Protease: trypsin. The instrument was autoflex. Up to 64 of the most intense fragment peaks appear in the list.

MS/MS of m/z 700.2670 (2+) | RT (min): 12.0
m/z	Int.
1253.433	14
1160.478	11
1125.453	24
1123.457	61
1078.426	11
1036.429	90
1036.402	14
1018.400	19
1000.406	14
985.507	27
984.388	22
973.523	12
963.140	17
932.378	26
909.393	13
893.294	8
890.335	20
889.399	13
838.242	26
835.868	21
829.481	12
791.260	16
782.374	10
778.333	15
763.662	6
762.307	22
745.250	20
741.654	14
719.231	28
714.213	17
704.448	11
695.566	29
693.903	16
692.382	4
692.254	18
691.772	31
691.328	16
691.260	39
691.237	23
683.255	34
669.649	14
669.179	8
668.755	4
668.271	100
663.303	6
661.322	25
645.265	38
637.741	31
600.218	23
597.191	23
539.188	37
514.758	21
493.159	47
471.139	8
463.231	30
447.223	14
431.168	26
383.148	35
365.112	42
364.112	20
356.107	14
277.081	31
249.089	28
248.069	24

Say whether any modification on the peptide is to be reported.
Yes. To report: oxidation on M1.

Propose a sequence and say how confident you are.
M[Oxidation]ESEEDSNWEK, probability 99%

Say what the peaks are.
precursor-CH4SO++ (668.271) | y8+ (1036.429) | y9+ (1123.457) | b4+ (493.159) | precursor-H2O++ (691.260) | b2+ (277.081) | a2+ (249.089) | b6-H2O+ (719.231) | b3+ (364.112) | y7-NH3+ (890.335) | y8-H2O+ (1018.400) | y6+ (778.333) | b10+ (1253.433) | y5+ (663.303)

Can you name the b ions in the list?
b2, b3, b4 and b10.

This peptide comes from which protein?
Golgi phosphoprotein 3-like (GOLPH3L, Q9H4A5), residues 21 to 31.